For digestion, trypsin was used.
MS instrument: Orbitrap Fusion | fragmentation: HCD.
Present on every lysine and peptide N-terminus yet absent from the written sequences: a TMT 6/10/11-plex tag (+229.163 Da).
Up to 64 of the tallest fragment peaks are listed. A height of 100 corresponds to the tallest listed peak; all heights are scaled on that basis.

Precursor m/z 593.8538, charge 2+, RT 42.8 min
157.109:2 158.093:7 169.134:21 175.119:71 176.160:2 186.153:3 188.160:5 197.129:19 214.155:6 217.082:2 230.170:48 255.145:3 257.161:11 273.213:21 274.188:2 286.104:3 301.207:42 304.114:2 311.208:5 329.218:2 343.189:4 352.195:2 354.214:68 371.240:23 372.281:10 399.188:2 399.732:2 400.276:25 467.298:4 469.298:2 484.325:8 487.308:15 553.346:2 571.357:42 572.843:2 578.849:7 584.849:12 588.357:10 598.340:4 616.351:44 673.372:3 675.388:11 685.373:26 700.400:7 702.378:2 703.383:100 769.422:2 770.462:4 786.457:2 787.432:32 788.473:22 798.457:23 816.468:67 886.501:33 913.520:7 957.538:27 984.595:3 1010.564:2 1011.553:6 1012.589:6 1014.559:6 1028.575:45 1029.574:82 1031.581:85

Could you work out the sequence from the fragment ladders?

The precursor is at m/z 593.8538, its charge is 2+, and its neutral mass is 1185.693 Da.

For the y series, read from the C-terminus and start from water plus a proton (19.018):
y1 175.119: +156.101 = R
y2 274.188: +99.069 = V
y3 371.240: +97.052 = P
y4 484.325: +113.085 = L/I
y5 571.357: +87.032 = S
y6 700.400: +129.043 = E
y7 787.432: +87.032 = S
y8 886.501: +99.069 = V
Beyond the last y ion, up to the whole peptide (MH+): 300.20 = A with the terminal +229.16

Reading from the N-terminal end, the b series starts at a proton (1.007):
b1 301.207: +300.200 = A with the terminal +229.16
b2 400.276: +99.069 = V
b3 487.308: +87.032 = S
b4 616.351: +129.043 = E
b5 703.383: +87.032 = S
b6 816.468: +113.085 = L/I
b7 913.520: +97.052 = P
b8 1012.589: +99.069 = V
End of the b ladder to MH+ - H2O: 156.10 = R

The peptide AVSESLPVR is the match, with a theoretical mass of 1185.692 Da. Caveat: nothing in these steps tells L from I.

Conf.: confident, 99%
Peak assignments: y1-H2O = 157.109; y1-NH3 = 158.093; int(PV-CO) = 169.134; y1 = 175.119; int(PV) = 197.129; int(SE) = 217.082; cleaved tag = 230.170; y2-NH3 = 257.161; a1 = 273.213; y2 = 274.188; int(SES-H2O) = 286.104; b1 = 301.207; int(SES) = 304.114; y3-NH3 = 354.214; y3 = 371.240; a2 = 372.281; b2 = 400.276; y4-NH3 = 467.298; b3-H2O = 469.298; y4 = 484.325; b3 = 487.308; y5-H2O = 553.346; y5 = 571.357; parent-H2O++ = 584.849; a4 = 588.357; b4-H2O = 598.340; b4 = 616.351; a5 = 675.388; b5-H2O = 685.373; y6 = 700.400; b5 = 703.383; y7-H2O = 769.422; y7 = 787.432; a6 = 788.473; b6-H2O = 798.457; b6 = 816.468; y8 = 886.501; b7 = 913.520; a8 = 984.595; b8 = 1012.589